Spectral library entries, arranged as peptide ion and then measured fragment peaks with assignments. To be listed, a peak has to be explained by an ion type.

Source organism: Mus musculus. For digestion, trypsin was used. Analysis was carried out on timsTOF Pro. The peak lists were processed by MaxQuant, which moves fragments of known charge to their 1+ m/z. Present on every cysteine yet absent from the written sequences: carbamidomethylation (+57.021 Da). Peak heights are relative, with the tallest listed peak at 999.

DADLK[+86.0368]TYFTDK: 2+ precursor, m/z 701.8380
302.097:38 "b3"
363.191:32 "y3"
415.180:90 "b4"
510.252:51 "y4"
600.305:34 "y9-NH3 2+"
629.309:93 "b5"
673.318:120 "y5"
774.367:251 "y6"
988.500:242 "y7"
1101.583:56 "y8"
1216.613:103 "y9"
1402.671:999 "precursor"
Certainty: highly likely

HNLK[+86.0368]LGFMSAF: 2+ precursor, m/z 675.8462
324.153:60 "y3"
365.192:42 "b3"
455.192:102 "y4"
579.321:161 "b4"
593.314:88 "b10 2+"
659.292:72 "y6"
692.408:537 "b5"
731.410:41 "b6-H2O"
749.431:273 "b6"
772.377:61 "y7"
878.490:40 "b7-H2O"
896.499:999 "b7"
999.538:67 "a8"
1027.545:572 "b8"
1096.562:825 "b9-H2O"
1114.577:233 "b9"
1167.596:402 "b10-H2O"
1185.607:210 "b10"
Certainty: highly likely

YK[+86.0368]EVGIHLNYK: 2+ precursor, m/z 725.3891
350.204:10 "a2"
378.203:24 "b2"
424.213:14 "y3"
507.243:44 "b3"
606.316:12 "b4"
674.369:18 "y5"
844.467:65 "y7"
913.475:19 "b7"
943.536:25 "y8"
1072.578:66 "y9"
1286.707:43 "y10"
1449.771:999 "precursor"
Certainty: highly likely